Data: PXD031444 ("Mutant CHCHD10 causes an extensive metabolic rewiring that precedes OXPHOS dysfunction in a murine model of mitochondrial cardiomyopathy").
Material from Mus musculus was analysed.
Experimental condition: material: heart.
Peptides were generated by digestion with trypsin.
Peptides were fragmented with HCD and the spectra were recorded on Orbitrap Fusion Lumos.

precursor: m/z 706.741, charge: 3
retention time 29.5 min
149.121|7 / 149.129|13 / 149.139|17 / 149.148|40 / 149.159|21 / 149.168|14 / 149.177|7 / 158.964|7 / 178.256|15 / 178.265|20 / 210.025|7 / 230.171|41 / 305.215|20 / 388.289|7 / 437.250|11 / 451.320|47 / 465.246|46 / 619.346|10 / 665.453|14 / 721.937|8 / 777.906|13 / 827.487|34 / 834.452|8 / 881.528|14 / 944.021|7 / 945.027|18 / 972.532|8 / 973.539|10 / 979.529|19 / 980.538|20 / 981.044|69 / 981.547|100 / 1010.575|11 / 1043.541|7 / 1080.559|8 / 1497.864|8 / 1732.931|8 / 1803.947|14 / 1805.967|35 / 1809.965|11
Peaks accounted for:
* 451.320 = y1 +K[TMTpro]
* 665.453 = y3 +TI
* 881.528 = y5 +SE
* 1010.575 = y6 +E
* 721.937 = y7^2+ +K[TMTpro]
* 827.487 = y9^2+ +PN
* 465.246 = b1 +[TMTpro]-C[Carbamidomethyl]
* 619.346 = b5^2+
* 777.906 = b8^2+ +SET
* 834.452 = b9^2+ +I
* 437.250 = a1
* 305.215 = tag ion
Peptide call: [TMTpro]-C[Carbamidomethyl]PNK[TMTpro]ESETIK[TMTpro]
Est. probability: 0.99
Formula: C73[13C]21H159N17[15N]6O28S; Calculated monoisotopic mass: 2117.1972 Da; Intensity explained: 30%; Backbone bonds with an ion: 7 of 9; Protein match: Integrin beta-1 (Itgb1, P09055); Protein's organism: Mus musculus